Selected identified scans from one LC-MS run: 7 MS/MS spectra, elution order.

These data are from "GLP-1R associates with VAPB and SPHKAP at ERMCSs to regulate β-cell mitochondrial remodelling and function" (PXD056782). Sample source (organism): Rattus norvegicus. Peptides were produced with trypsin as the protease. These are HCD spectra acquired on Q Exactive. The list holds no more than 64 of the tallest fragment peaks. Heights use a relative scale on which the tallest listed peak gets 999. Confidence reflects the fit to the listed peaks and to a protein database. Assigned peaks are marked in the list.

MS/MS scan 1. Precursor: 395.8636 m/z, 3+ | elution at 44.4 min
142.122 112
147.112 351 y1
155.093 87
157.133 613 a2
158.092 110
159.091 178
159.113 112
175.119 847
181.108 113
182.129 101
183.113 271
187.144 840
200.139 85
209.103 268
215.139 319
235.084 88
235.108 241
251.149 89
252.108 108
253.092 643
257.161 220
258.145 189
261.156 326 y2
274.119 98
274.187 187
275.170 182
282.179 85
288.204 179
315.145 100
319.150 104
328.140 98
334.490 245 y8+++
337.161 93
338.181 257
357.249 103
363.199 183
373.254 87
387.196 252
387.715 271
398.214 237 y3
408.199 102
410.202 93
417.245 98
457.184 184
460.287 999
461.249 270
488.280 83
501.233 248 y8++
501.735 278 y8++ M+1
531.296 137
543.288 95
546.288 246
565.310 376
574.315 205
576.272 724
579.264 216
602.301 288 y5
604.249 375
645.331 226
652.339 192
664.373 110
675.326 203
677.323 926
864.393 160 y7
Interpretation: AIHDFGFHNK
ID confidence: 90%
Modified residues: none
Share of listed intensity explained: 17%
Protein: Annexin A10 (Anxa10, A0ABK0L9T9)
Order not fixed by the main ion series: A1-I2, D4-F5, G6-F7

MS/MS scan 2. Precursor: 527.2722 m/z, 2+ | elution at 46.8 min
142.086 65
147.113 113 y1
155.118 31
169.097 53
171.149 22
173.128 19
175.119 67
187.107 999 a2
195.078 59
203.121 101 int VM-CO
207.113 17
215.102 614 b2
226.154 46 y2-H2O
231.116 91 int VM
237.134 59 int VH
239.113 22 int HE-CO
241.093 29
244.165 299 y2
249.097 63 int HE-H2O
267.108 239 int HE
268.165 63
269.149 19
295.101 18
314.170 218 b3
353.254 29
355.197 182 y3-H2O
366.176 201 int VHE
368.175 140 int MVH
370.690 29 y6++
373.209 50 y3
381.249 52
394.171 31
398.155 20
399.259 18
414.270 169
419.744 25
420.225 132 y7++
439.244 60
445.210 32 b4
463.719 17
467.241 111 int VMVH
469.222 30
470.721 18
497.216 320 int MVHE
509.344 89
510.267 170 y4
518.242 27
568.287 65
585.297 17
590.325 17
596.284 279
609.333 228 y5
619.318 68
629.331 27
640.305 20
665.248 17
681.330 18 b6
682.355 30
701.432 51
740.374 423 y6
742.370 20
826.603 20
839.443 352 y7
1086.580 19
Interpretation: DVVMVHEPK
ID confidence: 99%
Modified residues: none
Share of listed intensity explained: 76%
Order not fixed by the main ion series: D1-V2

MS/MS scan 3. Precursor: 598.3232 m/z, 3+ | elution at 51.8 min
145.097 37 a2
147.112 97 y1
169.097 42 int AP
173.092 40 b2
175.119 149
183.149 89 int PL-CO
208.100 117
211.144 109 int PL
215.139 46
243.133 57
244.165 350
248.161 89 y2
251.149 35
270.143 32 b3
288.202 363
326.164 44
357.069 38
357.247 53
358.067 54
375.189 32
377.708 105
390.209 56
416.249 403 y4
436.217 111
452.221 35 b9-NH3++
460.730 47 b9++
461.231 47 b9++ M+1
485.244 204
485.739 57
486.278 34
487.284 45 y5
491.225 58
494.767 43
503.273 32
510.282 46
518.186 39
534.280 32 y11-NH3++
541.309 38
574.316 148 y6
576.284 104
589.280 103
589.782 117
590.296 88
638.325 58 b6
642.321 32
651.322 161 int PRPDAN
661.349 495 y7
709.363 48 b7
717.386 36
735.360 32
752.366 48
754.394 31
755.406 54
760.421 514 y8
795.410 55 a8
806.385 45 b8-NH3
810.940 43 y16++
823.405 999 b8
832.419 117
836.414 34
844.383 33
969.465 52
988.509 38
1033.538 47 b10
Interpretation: ATPRPDANPLVSSAPATK
ID confidence: 99%
Modified residues: none
Share of listed intensity explained: 55%
Order not fixed by the main ion series: A1-T2, R4-D6, P15-A16

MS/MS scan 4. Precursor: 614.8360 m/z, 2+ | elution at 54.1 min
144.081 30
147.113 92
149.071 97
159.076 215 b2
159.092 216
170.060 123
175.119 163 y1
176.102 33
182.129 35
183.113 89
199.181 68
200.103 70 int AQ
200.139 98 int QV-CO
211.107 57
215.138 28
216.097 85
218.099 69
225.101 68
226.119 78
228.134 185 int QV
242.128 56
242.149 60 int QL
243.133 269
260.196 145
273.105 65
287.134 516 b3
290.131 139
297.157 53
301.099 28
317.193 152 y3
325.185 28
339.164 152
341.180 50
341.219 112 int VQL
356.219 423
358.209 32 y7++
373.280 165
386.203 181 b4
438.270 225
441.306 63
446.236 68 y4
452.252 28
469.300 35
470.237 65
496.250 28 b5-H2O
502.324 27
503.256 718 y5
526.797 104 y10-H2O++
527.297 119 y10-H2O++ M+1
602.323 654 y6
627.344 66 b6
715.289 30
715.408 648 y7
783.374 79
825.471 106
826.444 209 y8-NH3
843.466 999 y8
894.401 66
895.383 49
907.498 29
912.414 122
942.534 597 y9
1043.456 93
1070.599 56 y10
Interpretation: SAQVQLVGEAAR
ID confidence: 99%
Modified residues: none
Share of listed intensity explained: 62%
Protein: Similar to human chromosome 8 open reading frame 33 (C7h8orf33, D3ZDG0)
Order not fixed by the main ion series: S1-A2

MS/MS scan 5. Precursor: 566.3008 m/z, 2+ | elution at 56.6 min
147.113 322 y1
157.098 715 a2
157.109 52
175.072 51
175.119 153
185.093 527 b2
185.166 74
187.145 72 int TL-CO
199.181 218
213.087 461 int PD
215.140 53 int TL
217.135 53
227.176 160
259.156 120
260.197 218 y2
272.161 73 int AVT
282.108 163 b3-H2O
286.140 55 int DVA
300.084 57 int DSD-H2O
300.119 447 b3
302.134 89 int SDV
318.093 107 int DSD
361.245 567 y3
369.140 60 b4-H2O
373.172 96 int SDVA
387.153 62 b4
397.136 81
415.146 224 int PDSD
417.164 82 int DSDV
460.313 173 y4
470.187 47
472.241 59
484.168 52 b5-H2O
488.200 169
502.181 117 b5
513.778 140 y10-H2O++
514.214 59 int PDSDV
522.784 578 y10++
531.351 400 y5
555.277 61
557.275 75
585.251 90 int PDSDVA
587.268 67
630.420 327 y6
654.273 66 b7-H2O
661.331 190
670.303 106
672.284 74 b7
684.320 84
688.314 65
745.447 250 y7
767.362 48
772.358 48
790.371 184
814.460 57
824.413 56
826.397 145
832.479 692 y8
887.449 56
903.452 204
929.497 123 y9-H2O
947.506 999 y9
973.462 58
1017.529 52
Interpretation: SPDSDVAVTLK
ID confidence: 99%
Modified residues: none
Share of listed intensity explained: 75%
Order not fixed by the main ion series: none

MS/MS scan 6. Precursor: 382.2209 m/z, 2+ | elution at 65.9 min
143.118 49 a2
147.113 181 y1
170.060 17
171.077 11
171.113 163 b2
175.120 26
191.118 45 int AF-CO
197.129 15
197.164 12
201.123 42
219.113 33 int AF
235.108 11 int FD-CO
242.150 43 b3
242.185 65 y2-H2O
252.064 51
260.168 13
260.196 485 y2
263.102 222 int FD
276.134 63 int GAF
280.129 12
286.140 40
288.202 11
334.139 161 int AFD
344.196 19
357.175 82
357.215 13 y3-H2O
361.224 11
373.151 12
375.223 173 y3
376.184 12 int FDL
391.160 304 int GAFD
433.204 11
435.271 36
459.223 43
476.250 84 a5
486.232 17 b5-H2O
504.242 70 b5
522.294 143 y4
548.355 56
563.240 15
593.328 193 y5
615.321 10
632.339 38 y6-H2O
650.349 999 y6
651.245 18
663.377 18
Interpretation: IGAFDLK
ID confidence: 99%
Modified residues: none
Share of listed intensity explained: 86%
Order not fixed by the main ion series: none

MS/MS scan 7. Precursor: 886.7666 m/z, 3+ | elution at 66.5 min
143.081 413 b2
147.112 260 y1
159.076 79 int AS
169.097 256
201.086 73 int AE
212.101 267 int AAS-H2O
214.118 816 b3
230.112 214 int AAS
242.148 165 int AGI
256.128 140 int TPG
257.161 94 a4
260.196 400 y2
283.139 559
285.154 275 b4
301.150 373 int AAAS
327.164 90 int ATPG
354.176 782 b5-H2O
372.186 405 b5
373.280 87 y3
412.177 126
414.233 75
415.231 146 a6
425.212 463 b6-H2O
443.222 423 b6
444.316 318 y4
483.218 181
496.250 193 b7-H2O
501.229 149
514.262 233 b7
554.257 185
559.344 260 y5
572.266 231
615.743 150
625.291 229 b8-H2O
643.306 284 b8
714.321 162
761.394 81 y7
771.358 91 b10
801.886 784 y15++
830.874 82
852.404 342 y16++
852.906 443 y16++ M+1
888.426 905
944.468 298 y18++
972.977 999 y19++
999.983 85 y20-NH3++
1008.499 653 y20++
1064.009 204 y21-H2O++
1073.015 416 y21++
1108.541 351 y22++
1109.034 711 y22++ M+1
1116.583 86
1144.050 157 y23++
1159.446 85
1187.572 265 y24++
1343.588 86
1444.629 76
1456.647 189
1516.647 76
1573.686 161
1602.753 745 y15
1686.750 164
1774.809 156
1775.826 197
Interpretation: AAAASAAEAGIATPGTEGERDSDDALLK
ID confidence: 99%
Modified residues: none
Share of listed intensity explained: 76%
Protein: 26S proteasome non-ATPase regulatory subunit 4 (Psmd4, A6K2U1)
Order not fixed by the main ion series: I11-A12, P14-D21, S22-D23